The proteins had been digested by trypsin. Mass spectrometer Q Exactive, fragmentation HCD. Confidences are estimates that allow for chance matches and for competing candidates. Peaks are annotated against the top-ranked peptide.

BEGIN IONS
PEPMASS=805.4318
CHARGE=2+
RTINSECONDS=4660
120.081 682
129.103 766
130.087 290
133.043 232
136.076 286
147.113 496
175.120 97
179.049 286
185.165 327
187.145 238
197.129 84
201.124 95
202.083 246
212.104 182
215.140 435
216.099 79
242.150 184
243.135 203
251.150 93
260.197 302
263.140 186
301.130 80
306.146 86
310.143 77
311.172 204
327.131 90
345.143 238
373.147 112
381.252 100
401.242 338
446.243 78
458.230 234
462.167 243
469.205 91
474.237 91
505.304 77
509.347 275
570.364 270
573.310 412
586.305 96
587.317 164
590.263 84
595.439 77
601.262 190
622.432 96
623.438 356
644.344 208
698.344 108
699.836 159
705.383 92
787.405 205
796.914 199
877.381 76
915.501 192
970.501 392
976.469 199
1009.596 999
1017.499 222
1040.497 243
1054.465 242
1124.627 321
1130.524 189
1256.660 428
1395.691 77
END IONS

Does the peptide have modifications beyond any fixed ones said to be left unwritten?
No, nothing to report.

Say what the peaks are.
y1 = 147.11, y2 = 260.20, y6 = 570.36, y9 = 1009.60, y9^2 = 505.30, y10 = 1124.63, b2 = 202.08, b4 = 373.15, b6 = 601.26, b9 = 1040.50, y1-18 = 129.10, y1-17 = 130.09, b5-17 = 469.21, parent-17^2 = 796.91, int(PGG) = 212.10, int(PGGV) = 311.17

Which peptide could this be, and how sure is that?
SNGNLDPWRPGGVLK
Estimated confidence: very high, 99%
Not ruled out: none close

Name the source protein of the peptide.
Dipeptidyl peptidase 2 (NEMVEDRAFT_v1g84126, A7RK54), residues 385 to 399.